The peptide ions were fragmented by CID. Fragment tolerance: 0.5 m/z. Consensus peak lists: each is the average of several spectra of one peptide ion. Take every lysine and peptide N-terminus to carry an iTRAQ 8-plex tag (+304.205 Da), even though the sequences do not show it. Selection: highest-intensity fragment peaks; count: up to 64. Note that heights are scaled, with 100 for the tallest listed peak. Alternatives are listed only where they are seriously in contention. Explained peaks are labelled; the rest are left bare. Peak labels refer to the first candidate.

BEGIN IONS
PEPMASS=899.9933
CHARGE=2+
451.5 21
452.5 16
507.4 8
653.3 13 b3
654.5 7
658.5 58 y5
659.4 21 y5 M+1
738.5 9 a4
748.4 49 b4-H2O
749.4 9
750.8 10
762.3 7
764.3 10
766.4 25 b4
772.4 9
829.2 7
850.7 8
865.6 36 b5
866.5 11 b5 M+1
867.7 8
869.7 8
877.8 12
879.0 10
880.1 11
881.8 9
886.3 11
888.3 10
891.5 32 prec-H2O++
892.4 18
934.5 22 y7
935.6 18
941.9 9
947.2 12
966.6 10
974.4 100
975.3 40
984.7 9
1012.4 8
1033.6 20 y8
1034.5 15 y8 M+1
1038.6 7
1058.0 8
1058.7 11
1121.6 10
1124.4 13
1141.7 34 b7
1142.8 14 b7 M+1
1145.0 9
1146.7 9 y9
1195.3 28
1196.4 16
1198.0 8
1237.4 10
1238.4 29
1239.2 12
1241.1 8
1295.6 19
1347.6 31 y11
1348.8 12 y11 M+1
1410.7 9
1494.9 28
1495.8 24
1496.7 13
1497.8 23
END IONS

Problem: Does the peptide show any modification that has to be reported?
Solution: Nope.

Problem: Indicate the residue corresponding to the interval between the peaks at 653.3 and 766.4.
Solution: The spacing of 113.1 matches leucine or isoleucine (L/I), whose residue mass is 113.1.

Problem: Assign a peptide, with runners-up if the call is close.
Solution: FSNLVFEPLWSR [0.99]

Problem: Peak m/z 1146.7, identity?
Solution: At m/z 1146.7: y9, corresponding to the last 9 residues (LVFEPLWSR), charge 1+.

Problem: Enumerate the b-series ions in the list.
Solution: b3, b4, b5 and b7.

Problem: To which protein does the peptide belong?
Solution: Glucose-6-phosphate 1-dehydrogenase 1, chloroplastic (G6PD1, Q43727), residues 279 to 290.

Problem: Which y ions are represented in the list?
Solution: y5, y7, y8, y9 and y11.